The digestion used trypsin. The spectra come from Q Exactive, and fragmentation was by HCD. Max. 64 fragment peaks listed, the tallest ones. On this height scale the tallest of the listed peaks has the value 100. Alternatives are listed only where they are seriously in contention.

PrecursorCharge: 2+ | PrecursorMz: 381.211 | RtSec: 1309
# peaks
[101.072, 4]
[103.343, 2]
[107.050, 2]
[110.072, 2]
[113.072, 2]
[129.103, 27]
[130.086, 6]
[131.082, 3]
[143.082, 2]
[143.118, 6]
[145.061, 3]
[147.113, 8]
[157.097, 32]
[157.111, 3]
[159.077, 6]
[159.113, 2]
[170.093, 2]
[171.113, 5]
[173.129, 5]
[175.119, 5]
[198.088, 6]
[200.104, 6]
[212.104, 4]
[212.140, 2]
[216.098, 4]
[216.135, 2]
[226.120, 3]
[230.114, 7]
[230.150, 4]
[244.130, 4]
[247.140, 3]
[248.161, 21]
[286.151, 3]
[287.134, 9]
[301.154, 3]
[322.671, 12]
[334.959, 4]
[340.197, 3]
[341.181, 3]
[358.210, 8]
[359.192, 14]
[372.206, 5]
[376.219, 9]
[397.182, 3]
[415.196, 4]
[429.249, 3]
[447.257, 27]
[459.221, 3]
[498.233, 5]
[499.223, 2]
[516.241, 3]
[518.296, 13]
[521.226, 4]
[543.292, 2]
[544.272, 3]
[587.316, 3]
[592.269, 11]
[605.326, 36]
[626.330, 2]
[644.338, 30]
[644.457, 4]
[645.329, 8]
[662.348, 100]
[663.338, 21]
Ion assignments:
147.113: y1 +K
248.161: y2 +T
376.219: y3 +Q
447.257: y4 +A
518.296: y5 +A
605.326: y6 +S
662.348: y7 +G
157.097: b2 +VG
244.130: b3 +S
130.086: y1-NH3
230.150: y2-H2O
358.210: y3-H2O
359.192: y3-NH3
429.249: y4-H2O
587.316: y6-H2O
644.338: y7-H2O
322.671: y7-H2O^2+
226.120: b3-H2O
129.103: a2
216.135: a3
372.206: p-H2O^2+
131.082: internal SA-CO
143.082: internal AA
145.061: internal GS
159.077: internal SA
198.088: internal GSA-H2O
200.104: internal AQ
212.104: internal QT-H2O
216.098: internal GSA
230.114: internal QT
287.134: internal GSAA
301.154: internal AQT
101.072: imm. Q
Matches:
#1 VGSAAQTK	very strong
Formula: C31H56N10O12
Intensity explained: 77%